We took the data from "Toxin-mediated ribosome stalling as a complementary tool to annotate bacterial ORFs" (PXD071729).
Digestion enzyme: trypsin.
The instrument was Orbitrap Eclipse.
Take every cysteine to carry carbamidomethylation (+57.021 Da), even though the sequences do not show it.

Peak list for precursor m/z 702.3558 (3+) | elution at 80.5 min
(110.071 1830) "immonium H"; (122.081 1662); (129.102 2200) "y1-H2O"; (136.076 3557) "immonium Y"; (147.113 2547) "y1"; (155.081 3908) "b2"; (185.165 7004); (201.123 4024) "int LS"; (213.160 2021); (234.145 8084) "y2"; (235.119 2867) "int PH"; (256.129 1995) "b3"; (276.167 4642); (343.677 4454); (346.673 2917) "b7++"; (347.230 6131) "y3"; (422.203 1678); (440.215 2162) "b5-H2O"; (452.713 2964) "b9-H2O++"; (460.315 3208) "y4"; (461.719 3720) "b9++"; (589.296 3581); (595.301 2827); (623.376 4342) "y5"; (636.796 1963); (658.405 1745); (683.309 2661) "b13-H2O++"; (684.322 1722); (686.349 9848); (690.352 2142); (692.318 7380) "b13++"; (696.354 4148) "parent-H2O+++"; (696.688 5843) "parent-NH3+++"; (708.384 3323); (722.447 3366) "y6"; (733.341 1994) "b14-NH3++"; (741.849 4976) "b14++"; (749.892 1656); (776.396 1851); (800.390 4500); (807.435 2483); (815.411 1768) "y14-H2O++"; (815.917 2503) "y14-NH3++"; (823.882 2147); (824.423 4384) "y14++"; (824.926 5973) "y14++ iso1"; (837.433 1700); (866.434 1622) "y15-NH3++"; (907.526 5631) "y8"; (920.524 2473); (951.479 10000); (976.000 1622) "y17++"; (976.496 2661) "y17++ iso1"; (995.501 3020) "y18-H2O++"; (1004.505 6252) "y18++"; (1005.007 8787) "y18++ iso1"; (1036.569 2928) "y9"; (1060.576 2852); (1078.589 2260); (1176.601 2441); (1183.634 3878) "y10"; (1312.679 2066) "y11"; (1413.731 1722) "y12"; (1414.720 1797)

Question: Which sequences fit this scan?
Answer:
  PGTTTPHTEFEGQVYILSK | very strong

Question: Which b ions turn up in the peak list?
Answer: b2, b3, b7, b9, b13 and b14.